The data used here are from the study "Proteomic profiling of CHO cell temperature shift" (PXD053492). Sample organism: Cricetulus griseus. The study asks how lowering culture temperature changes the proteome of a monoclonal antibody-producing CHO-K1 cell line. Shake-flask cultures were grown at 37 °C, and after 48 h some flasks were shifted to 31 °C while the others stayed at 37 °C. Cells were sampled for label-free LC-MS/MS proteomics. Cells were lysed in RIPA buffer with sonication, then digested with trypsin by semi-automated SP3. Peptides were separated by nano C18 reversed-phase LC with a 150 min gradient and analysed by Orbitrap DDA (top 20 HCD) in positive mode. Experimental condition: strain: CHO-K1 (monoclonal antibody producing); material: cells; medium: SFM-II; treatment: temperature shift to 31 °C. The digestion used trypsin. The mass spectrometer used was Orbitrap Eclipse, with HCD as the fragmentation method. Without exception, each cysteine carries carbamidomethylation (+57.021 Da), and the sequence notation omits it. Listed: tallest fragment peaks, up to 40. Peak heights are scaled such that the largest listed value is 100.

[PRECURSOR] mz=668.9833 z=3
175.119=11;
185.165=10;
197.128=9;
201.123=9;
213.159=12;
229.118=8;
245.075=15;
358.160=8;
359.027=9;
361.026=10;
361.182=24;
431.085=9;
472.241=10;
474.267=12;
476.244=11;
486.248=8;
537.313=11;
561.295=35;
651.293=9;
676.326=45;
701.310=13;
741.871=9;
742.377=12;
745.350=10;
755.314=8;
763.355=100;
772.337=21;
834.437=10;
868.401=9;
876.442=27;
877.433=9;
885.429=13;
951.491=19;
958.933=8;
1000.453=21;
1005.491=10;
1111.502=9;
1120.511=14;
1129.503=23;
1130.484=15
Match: DKDLNDALDELSDSLGER
Conf.: very strong
Mods: none; Molecular formula: C81H133N23O36; Precursor mass error: -0.1 ppm; Intensity explained: 72%; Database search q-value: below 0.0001; Order not shown by the fragments: D1-L4, N5-D6, G16-E17
Fragment annotation: {"y1": 175.119, "y3": 361.182, "y4": 474.267, "y5": 561.295, "y6": 676.326, "y7": 763.355, "y8": 876.442, "y9": 1005.491, "y10": 1120.511, "b4": 472.241, "b6": 701.310, "b7": 772.337, "b8": 885.429, "b9": 1000.453, "b10": 1129.503, "y7-H2O": 745.350, "b7-NH3": 755.314, "b8-NH3": 868.401, "b10-H2O": 1111.502, "internal-LS": 201.123, "internal-DL": 229.118, "internal-DE": 245.075, "internal-LDE": 358.160}